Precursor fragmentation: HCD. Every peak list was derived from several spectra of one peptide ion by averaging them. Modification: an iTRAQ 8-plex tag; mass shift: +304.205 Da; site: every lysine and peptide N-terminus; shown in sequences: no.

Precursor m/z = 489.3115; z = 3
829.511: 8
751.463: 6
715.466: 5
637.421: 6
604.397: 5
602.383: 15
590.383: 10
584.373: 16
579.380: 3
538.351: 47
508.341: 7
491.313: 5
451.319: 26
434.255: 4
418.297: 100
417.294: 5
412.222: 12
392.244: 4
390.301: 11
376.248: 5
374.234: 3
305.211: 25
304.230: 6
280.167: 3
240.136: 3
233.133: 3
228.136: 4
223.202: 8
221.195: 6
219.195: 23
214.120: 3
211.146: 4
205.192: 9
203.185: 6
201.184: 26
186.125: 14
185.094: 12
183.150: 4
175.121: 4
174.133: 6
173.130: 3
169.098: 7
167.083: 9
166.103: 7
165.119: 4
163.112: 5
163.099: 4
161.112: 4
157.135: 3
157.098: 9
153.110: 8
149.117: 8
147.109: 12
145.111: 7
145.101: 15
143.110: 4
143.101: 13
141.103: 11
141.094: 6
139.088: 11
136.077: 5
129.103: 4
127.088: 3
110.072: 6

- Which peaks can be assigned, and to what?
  {"305.211": "tag ion", "390.301": "a1", "412.222": "int. PSIN", "418.297": "b1", "451.319": "y1", "538.351": "y2", "584.373": "b3-H2O", "602.383": "b3", "637.421": "y3", "715.466": "b4", "751.463": "y4", "829.511": "b5"}

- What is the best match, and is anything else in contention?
  IPSINVSK
Assignment confidence: 99%
Next best: nothing close

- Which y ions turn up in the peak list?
  y1, y2, y3 and y4.

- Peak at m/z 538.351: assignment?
  The signal at m/z 538.351 corresponds to y2, namely the last 2 residues (SK), charge 1+.

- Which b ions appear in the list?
  b1, b3, b4 and b5.

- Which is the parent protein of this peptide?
  Pyruvate kinase II (pykA, P21599), residues 344 to 351.